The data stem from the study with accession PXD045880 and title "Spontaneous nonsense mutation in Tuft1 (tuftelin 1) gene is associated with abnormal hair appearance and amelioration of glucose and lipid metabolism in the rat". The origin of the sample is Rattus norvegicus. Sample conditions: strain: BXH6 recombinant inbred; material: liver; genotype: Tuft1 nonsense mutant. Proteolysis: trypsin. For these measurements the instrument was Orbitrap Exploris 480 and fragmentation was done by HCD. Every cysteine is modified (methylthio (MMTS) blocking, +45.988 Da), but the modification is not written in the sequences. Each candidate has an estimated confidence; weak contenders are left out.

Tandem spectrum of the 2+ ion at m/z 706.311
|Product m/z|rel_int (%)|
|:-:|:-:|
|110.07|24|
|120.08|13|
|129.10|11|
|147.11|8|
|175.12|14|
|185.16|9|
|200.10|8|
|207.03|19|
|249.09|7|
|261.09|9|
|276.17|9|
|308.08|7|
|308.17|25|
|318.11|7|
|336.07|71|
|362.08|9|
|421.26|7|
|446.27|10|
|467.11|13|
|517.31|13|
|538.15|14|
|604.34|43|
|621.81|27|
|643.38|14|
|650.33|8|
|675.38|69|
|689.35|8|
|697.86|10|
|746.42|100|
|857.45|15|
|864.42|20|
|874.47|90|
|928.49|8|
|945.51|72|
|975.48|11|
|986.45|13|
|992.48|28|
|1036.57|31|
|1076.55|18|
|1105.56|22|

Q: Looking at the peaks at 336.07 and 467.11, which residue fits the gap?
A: The difference is 131.04, which corresponds to methionine (M), residue mass 131.04.

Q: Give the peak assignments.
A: y1 +R at 175.12, y2 +T at 276.17, y4 +AV at 446.27, y5 +A at 517.31, y6 +S at 604.34, y7 +A at 675.38, y8 +A at 746.42, y9 +Q at 874.47, y10 +A at 945.51, y11 +M at 1076.55, b2 +CG at 207.03, b3 +E at 336.07, b4 +M at 467.11, b5 +A at 538.15, y9-NH3 at 857.45, y10-NH3 at 928.49, a3 at 308.08, internal AQ at 200.10, internal EM at 261.09, internal GEM at 318.11

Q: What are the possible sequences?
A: CGEMAQAASAAVTR
Certainty: near certain